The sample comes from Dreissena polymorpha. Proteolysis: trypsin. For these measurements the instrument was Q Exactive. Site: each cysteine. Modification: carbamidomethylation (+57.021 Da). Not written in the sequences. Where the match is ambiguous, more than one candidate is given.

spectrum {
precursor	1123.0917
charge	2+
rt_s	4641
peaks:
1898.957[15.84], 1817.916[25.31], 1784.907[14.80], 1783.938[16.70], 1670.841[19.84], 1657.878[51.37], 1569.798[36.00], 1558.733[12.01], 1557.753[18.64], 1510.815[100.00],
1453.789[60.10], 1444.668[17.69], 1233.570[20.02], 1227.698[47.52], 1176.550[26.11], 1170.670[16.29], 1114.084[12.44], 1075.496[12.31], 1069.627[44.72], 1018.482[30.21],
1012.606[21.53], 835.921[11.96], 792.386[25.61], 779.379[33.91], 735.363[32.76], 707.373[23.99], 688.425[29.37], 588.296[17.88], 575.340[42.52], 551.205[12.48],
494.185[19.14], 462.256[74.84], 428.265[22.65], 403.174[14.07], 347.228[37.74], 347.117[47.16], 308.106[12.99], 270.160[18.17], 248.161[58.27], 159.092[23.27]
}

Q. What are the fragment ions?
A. 248.161 = y2, 347.228 = y3, 462.256 = y4, 575.340 = y5, 688.425 = y6, 1012.606 = y9, 1069.627 = y10, 1170.670 = y11, 1227.698 = y12, 1453.789 = y14, 1510.815 = y15, 1657.878 = y16, 1817.916 = y17, 428.265 = b3, 588.296 = b4, 735.363 = b5, 792.386 = b6, 1018.482 = b8, 1075.496 = b9, 1176.550 = b10, 1233.570 = b11, 1444.668 = b13, 1557.753 = b14, 779.379 = b14++, 1670.841 = b15, 835.921 = b15++, 1898.957 = b17, 707.373 = a5, 1114.084 = p-H2O++, 308.106 = internal CF, 347.117 = internal WC, 494.185 = internal WCF, 551.205 = internal WCFG, 159.092 = W immonium

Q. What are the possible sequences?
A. {"KIWCFGPEGTGPNLLIDVTK": "very strong"}